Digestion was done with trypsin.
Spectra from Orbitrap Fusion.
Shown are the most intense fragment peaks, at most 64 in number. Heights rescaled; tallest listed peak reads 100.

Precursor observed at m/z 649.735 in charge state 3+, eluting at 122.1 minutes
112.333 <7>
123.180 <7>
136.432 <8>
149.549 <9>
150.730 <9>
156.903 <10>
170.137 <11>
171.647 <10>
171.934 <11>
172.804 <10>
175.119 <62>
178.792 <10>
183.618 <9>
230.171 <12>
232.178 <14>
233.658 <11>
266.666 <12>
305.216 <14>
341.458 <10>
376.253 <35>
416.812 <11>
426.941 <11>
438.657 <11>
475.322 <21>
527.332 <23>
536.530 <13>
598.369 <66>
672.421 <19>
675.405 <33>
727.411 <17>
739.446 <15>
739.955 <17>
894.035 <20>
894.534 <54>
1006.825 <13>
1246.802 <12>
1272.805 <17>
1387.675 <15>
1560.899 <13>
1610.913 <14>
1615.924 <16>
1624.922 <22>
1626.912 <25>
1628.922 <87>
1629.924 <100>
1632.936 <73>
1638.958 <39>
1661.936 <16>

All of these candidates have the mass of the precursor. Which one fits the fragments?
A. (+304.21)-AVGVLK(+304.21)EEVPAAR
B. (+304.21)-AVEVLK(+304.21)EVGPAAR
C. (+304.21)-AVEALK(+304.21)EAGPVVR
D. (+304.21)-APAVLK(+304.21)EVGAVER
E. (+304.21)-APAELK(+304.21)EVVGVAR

Candidate C.

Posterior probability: 99%
Annotation: y1 at 175.119; y5 at 527.332; y6 at 598.369; y7 at 727.411; y9 at 1272.805; y10^2+ at 672.421; b1 at 376.253; b2 at 475.322; b4 at 675.405; b9^2+ at 739.446; tag ion at 305.216